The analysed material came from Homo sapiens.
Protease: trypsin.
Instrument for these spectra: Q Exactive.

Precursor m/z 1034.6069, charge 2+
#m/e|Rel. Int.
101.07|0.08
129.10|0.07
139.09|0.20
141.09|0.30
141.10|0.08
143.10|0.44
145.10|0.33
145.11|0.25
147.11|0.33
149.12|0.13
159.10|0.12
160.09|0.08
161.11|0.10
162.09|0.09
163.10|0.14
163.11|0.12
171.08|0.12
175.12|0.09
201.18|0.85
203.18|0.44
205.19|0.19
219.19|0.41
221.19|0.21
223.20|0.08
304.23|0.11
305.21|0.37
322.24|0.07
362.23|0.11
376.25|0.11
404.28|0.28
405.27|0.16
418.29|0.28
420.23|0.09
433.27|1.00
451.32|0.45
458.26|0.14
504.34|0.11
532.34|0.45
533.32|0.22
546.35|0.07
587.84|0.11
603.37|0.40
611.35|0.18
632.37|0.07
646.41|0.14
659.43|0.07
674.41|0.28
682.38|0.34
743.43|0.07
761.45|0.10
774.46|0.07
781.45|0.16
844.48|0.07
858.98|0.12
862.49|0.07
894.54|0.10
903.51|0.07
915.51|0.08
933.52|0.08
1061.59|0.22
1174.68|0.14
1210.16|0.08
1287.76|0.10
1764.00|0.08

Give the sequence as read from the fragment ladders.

The precursor at m/z 1034.6069, charge 2+, has a neutral mass of 2067.199 Da.

y ions read from the C-terminal end; the starting point is water plus a proton (19.018):
y1 451.32: +432.30 = K(+304.21)
y2 611.35: +160.03 = C(+57.02)
y3 682.38: +71.03 = A
y4 781.45: +99.07 = V
y5 894.54: +113.09 = L/I
Gap from the last y ion to MH+: 1173.67 = a stretch that the mass alone does not identify

b series, N-terminal end first, starting from the mass of a proton (1.007):
b1 433.27: +432.26 = Q with the terminal +304.21
b2 532.34: +99.07 = V
b3 603.37: +71.03 = A
b4 674.41: +71.04 = A
b5 761.45: +87.04 = S
b6 862.49: +101.04 = T
b7 933.52: +71.03 = A
b8 1061.59: +128.07 = Q
b9 1174.68: +113.09 = L/I
b10 1287.76: +113.08 = L/I

The spectrum is assigned to [iTRAQ8plex]-QVAASTAQLLVAC[Carbamidomethyl]K[iTRAQ8plex], calculated mass 2067.197 Da. The masses do not tell L from I, so that choice is not read from the ladders.

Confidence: 99%
Peak assignments: {"101.07": "immonium Q", "305.21": "whole tag", "405.27": "a1", "433.27": "b1", "451.32": "y1", "504.34": "a2", "532.34": "b2", "603.37": "b3", "611.35": "y2", "674.41": "b4", "682.38": "y3", "743.43": "b5-H2O", "761.45": "b5", "781.45": "y4", "844.48": "b6-H2O", "862.49": "b6", "894.54": "y5", "915.51": "b7-H2O", "933.52": "b7", "1061.59": "b8", "1174.68": "b9", "1287.76": "b10"}